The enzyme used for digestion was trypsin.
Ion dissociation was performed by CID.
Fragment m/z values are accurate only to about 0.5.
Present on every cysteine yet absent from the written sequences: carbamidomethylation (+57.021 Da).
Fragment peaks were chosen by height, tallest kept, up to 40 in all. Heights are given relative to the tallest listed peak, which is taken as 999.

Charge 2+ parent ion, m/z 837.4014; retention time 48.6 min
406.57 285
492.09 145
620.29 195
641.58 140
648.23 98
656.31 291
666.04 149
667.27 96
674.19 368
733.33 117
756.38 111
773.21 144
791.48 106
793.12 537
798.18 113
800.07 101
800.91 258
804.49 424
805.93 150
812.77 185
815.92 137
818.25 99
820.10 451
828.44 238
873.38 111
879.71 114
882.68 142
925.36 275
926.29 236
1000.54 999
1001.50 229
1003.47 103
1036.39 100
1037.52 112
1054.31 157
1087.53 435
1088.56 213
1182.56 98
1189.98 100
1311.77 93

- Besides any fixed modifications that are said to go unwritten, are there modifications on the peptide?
  No, none to report.

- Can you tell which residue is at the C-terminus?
  R = arginine.

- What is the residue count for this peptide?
  Its length is 15 residues.

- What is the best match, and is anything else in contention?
  DDLDQSPVALQESTR
Estimated probability: 0.99

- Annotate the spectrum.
  492.09 y4; 620.29 y5 +Q; 733.33 y6 +L; 804.49 y7 +A; 1000.54 y9 +PV; 1087.53 y10 +S; 666.04 y12²⁺ +DQ; 674.19 b6; 1182.56 b11; 656.31 b6-H2O; 1036.39 b10-H2O; 1037.52 b10-NH3; 828.44 prec-H2O²⁺; 1001.50 y9 iso1; 1088.56 y10 iso1

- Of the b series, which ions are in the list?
  b6 and b11.

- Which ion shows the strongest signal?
  It is y9 at m/z 1000.54: the last 9 residues (PVALQESTR), charge 1+.

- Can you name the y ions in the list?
  y4, y5, y6, y7, y9, y10 and y12.

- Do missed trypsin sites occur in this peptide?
  Missed cleavages: none.